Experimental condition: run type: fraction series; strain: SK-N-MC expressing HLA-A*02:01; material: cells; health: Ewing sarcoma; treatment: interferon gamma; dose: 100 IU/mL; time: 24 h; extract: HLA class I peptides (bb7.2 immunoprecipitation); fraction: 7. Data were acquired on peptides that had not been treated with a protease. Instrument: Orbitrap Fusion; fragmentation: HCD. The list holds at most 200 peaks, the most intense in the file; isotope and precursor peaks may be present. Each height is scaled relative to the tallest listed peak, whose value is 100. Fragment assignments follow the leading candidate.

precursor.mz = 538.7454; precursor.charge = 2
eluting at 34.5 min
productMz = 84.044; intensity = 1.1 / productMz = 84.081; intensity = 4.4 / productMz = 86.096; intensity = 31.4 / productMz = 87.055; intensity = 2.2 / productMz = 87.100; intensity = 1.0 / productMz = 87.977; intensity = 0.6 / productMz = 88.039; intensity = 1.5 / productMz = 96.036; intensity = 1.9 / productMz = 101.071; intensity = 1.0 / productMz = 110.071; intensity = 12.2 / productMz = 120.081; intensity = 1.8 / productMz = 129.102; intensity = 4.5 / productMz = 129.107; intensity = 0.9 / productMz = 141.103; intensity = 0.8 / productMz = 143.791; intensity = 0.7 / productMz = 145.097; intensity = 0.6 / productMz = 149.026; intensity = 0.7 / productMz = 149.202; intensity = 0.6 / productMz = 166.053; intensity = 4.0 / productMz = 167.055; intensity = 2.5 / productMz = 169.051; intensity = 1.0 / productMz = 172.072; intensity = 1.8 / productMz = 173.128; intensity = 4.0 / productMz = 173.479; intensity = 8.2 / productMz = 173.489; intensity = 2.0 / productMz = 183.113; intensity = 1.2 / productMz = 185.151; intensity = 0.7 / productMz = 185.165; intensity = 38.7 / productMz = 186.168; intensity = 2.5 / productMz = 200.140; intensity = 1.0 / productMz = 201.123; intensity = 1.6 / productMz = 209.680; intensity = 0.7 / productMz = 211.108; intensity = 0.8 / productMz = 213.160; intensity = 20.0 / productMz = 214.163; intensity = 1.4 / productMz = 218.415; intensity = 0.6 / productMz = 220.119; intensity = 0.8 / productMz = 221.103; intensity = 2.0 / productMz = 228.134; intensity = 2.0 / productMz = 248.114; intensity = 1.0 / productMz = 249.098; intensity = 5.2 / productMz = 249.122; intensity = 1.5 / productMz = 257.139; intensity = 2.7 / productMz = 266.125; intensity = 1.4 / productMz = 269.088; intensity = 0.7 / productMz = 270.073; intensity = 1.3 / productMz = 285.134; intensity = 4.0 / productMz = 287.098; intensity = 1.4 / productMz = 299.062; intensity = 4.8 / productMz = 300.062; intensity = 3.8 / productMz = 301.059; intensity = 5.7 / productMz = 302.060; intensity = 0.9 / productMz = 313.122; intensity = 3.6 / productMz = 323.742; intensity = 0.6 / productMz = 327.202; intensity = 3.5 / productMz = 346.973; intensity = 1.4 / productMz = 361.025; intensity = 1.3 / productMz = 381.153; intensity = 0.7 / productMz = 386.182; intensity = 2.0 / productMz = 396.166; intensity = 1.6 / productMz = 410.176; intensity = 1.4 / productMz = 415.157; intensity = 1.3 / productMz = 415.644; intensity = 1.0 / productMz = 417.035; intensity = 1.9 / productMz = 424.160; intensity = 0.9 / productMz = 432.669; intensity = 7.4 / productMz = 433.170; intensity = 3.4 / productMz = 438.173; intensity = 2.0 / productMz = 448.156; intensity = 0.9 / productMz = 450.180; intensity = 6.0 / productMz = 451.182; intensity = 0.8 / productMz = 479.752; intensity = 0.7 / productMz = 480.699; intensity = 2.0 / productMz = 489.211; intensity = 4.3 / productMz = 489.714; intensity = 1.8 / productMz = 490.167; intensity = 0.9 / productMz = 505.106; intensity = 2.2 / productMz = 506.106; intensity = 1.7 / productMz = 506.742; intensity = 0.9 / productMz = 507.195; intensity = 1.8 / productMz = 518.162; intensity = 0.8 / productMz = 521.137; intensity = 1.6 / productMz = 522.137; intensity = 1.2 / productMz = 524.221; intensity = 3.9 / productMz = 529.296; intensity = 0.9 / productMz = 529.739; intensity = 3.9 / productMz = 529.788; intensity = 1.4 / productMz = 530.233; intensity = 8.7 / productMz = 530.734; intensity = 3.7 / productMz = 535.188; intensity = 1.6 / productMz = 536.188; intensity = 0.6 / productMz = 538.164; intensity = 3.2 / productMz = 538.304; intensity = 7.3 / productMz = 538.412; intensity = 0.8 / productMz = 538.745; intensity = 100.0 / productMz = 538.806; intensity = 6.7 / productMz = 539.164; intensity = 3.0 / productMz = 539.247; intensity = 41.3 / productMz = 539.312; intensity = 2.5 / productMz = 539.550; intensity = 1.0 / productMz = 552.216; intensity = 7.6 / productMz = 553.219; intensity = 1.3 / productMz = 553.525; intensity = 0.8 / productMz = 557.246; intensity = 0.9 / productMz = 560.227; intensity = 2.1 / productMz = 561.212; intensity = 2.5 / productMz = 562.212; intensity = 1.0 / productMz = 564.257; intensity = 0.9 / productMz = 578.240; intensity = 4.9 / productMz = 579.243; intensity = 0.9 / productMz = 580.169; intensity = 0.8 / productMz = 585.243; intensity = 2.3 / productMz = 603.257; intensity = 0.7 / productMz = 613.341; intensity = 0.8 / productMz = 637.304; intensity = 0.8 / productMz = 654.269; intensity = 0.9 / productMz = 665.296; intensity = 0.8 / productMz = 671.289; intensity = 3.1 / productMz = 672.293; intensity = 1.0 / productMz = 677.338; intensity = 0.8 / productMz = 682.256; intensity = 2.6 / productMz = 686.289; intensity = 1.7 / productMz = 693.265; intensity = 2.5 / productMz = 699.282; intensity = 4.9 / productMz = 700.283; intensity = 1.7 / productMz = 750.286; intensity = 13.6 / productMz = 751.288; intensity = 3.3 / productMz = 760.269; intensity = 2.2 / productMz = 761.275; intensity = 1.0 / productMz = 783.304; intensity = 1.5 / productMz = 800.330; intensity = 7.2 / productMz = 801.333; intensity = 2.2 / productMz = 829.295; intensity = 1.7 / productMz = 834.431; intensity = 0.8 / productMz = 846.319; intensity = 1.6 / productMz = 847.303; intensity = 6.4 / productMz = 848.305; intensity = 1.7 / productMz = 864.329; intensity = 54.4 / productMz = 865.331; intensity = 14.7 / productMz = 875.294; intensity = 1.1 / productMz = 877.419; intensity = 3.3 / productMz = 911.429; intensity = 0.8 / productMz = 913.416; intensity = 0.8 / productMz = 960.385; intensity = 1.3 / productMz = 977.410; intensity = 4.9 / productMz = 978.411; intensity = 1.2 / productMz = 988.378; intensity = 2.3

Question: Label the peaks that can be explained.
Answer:
y1 +M(+15.99): 166.05
y2 +F: 313.12
y3 +H: 450.18
y4 +Q: 578.24
y5 +D: 693.27
y6 +G: 750.29
y7 +N: 864.33
y7++: 432.67
y8 +L: 977.41
y8++: 489.21
b2 +VL: 213.16
b3 +N: 327.20
b8: 911.43
y2-CH4SO: 249.12
y3-CH4SO: 386.18
y4-H2O: 560.23
y4-NH3: 561.21
y6-CH4SO: 686.29
y7-CH4SO: 800.33
y7-H2O: 846.32
y7-NH3: 847.30
y7-NH3++: 424.16
y8-CH4SO: 913.42
y8-NH3: 960.39
y8-NH3++: 480.70
a2: 185.17
precursor-CH4SO++: 506.74
precursor-H2O++: 529.74
precursor-NH3++: 530.23
precursor++: 538.75
int(NG): 172.07
int(LN-CO): 200.14
int(LN): 228.13
int(HF-CO): 257.14
int(QH): 266.13
int(HF): 285.13
int(NGD): 287.10
int(DQH): 381.15
int(NGDQ): 415.16
int(GDQH): 438.17
imm(Q-NH3): 84.04
imm(L/I): 86.10
imm(N): 87.06
imm(D): 88.04
imm(Q): 101.07
imm(H): 110.07
imm(F): 120.08
imm(L/I) isotope: 87.10
a2 isotope: 186.17
b2 isotope: 214.16
y7++ isotope: 433.17
y3 isotope: 451.18
y8++ isotope: 489.71
precursor-NH3++ isotope: 530.73
precursor++ isotope: 539.25
y4-NH3 isotope: 562.21
y4 isotope: 579.24
y6 isotope: 751.29
y7-CH4SO isotope: 801.33
y7-NH3 isotope: 848.31
y7 isotope: 865.33
y8 isotope: 978.41

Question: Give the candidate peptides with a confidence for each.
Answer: VLNGDQHFM(+15.99)
Confidence: 0.99

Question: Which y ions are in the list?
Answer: y1, y2, y3, y4, y5, y6, y7 and y8.

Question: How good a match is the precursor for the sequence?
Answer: The calculated m/z comes out at 538.7451, for an error of +0.5 ppm.

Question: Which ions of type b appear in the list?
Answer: b2, b3 and b8.